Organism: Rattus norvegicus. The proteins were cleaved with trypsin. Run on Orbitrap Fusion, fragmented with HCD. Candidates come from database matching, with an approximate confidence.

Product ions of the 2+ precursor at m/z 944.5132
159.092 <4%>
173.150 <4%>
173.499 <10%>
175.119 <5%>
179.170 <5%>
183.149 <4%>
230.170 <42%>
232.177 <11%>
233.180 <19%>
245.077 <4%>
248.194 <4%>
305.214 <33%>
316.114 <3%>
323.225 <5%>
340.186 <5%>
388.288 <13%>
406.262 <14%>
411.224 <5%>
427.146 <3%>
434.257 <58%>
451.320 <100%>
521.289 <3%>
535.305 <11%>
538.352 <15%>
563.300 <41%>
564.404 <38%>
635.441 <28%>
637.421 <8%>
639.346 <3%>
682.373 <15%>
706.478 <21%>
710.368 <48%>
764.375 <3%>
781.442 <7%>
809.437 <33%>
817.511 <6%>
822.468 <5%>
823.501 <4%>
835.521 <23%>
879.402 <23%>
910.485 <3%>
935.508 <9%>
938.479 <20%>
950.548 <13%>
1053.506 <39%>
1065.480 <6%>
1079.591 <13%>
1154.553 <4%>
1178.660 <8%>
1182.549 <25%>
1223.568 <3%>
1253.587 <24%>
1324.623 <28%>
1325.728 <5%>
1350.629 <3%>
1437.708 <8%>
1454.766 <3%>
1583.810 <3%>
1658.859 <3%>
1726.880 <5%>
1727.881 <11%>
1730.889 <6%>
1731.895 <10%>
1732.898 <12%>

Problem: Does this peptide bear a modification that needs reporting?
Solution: Yes, the following: a TMTpro tag on the N-terminus and a TMTpro tag on K11.

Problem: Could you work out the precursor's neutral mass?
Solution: Result 1887.012 Da; calc: (m/z − 1.00728) × 2.

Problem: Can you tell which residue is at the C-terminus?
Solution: K, that is, lysine.

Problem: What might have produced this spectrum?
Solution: {"(tmtpro)-EEFVEDEAALK(tmtpro)": "secure, 99%"}

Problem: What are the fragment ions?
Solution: 451.32 (y1), 564.40 (y2), 635.44 (y3), 706.48 (y4), 835.52 (y5), 950.55 (y6), 1079.59 (y7), 1178.66 (y8), 1325.73 (y9), 1454.77 (y10), 434.26 (b1), 563.30 (b2), 710.37 (b3), 809.44 (b4), 938.48 (b5), 1053.51 (b6), 1182.55 (b7), 1253.59 (b8), 1324.62 (b9), 1437.71 (b10), 817.51 (y5-H2O), 406.26 (a1), 535.31 (a2), 682.37 (a3), 781.44 (a4), 910.49 (a5), 1154.55 (a7), 935.51 (parent-H2O²⁺), 245.08 (int ED), 316.11 (int DEA), 305.21 (cleaved tag)

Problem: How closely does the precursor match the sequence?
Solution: Theory gives m/z 944.5134; the error is then -0.2 ppm.

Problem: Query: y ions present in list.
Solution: y1, y2, y3, y4, y5, y6, y7, y8, y9 and y10.